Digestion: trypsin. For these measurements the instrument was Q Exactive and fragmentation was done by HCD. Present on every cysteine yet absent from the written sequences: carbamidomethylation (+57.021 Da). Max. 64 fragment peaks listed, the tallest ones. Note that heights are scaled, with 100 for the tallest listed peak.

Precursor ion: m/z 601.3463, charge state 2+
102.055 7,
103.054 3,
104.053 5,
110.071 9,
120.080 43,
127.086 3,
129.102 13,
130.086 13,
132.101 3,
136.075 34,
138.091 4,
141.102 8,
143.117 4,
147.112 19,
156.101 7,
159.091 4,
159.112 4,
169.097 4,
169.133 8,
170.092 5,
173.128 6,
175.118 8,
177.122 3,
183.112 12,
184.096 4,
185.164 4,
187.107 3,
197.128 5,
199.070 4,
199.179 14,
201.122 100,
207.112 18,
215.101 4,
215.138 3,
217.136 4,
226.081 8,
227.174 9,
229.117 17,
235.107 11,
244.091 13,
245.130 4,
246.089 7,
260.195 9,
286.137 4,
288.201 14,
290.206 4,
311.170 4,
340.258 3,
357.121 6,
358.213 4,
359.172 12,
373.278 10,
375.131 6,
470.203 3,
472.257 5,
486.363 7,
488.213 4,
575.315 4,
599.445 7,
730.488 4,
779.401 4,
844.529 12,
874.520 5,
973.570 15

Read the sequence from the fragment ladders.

For the precursor at m/z 601.3463 in charge state 2+, the neutral mass is 1200.678 Da.

y-ion ladder, read starting at the C-terminus, from H2O plus a proton (19.018):
y1 147.112: +128.094 = K
y2 260.195: +113.083 = L/I
y3 373.278: +113.083 = L/I
y4 486.363: +113.085 = L/I
y5 599.445: +113.082 = L/I
y6 730.488: +131.043 = M
y7 844.529: +114.041 = N
y8 973.570: +129.041 = E
Beyond the last y ion, up to the whole peptide (MH+): 228.12 = a gap that fits D + L/I, or E + V (order open)

So far the sequence reads [gap 228.12]ENMLLLLK, with masses in place of the unread parts. Each L may be isoleucine.

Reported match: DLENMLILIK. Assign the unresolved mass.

DL accounts for the 228.12 gap (calc. 228.111).
Its calculated mass is 1200.679 Da, and the precursor gives 1200.678.

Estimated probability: 99%
Peak identities: 102.055 immonium E, 104.053 immonium M, 129.102 y_1-H2O, 130.086 y_1-NH3, 147.112 y_1, 201.122 a_2, 229.117 b_2, 260.195 y_2, 340.258 int LIL, 357.121 int ENM-H2O, 358.213 int MLI, 359.172 int NML, 373.278 y_3, 375.131 int ENM, 472.257 int NMLI, 486.363 y_4, 488.213 int LENM, 599.445 y_5, 730.488 y_6, 844.529 y_7, 973.570 y_8